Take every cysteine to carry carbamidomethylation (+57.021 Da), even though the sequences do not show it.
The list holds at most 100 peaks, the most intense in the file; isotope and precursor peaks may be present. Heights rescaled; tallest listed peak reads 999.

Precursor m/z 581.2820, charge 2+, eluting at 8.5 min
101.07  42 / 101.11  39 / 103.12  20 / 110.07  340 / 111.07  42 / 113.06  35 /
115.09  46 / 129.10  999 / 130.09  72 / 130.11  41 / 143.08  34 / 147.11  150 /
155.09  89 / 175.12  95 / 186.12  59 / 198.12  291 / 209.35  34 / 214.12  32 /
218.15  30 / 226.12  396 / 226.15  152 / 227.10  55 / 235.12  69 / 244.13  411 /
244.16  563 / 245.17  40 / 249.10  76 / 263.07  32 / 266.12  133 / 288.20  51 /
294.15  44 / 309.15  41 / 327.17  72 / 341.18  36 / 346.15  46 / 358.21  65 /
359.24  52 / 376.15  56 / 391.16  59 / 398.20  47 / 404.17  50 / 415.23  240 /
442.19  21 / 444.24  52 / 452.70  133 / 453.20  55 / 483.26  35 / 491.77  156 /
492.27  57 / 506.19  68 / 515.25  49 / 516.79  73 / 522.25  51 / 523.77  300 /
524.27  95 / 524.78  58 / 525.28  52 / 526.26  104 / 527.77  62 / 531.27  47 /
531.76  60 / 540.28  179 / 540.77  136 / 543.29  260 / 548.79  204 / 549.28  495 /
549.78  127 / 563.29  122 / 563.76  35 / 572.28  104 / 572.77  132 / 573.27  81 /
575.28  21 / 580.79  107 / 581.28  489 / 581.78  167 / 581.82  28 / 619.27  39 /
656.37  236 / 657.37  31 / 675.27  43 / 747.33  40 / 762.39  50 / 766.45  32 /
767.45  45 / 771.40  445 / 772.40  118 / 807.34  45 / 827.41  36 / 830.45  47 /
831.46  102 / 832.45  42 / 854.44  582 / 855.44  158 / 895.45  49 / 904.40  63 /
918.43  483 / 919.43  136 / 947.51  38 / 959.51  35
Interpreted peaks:
imm Q	101.07
imm K	101.11
y1-18	129.10
y1-17	130.09
y1-18 13C	130.11
y1	147.11
b2-18	226.12
y2-18	226.15
b2-17	227.10
b2	244.13
y2	244.16
y2 13C	245.17
int. M[+15.9949]D	263.07
b3-64	327.17
y3-17	341.18
y3	358.21
int. M[+15.9949]DI	376.15
b3	391.16
y4-17	398.20
y4	415.23
b4-64	442.19
y9-64^2+	491.77
y9-64^2+ 13C	492.27
b4	506.19
y9-17^2+	515.25
y9^2+	523.77
y9^2+ 13C	524.27
y5-17	526.26
y5	543.29
precursor-64^2+	549.28
precursor-64^2+ 13C	549.78
precursor-18^2+	572.28
precursor-17^2+	572.77
precursor-17^2+ 13C	573.27
precursor^2+	581.28
precursor^2+ 13C	581.78
b5	619.27
y6	656.37
y6 13C	657.37
b6	747.33
y7	771.40
y7 13C	772.40
y8-64	854.44
y8-64 13C	855.44
y8	918.43
y8 13C	919.43
ID: N[+0.9840]KM[+15.9949]DIQGNPK (confidence 0.99)
Modifications: deamidation on N1 and oxidation on M3; Elemental formula: C47H80N14O18S; Precursor error: -0.1 ppm; Intensity explained: 69%; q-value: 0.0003; From protein: Myosin-binding protein H-like (MYBPHL, A2RUH7); Taxon: Homo sapiens; Observed mass: 1160.549 Da; Order not shown by the fragments: none

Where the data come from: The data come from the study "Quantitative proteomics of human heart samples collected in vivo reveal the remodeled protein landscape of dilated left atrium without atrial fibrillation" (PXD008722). The specimen is from Homo sapiens. Recorded for this sample: material: right atrium biopsy; clinical group: mitral valve regurgitation; fraction: 12. The protease used was trypsin. Acquired on Q Exactive with HCD.